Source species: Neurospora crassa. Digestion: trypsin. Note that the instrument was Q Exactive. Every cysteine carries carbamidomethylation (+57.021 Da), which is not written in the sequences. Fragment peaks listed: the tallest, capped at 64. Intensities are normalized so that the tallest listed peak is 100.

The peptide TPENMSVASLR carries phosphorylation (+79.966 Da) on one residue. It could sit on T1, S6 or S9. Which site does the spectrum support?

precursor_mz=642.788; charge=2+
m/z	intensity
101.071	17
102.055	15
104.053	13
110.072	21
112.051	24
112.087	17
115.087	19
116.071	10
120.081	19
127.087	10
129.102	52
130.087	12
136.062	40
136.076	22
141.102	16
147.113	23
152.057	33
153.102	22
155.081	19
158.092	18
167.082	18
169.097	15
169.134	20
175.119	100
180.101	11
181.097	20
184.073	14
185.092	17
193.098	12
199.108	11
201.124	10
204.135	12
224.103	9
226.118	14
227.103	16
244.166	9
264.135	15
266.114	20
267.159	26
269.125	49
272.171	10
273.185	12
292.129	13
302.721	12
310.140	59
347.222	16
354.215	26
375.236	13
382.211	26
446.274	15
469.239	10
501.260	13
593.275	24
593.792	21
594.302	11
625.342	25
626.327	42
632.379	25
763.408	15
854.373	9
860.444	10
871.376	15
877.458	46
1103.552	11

The site is T1, and the peptide is written T[+79.9663]PENMSVASLR. T1 fits y7++ at 382.211, y6 at 632.379 and y8 at 877.458; the alternative, S6, fails to. It is T1, and not S9, that fits y7++ at 382.211, y6 at 632.379 and y8 at 877.458.

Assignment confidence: very strong
Explained peaks: 102.055 (E immonium); 104.053 (M immonium); 112.087 (R-NH3 immonium); 158.092 (y1-NH3); 175.119 (y1); 181.097 (b2-H3PO4); 310.140 (b3-H3PO4); 375.236 (y3); 382.211 (y7++); 446.274 (y4); 593.792 (prec-H3PO4++); 632.379 (y6); 763.408 (y7); 877.458 (y8); 1103.552 (y10)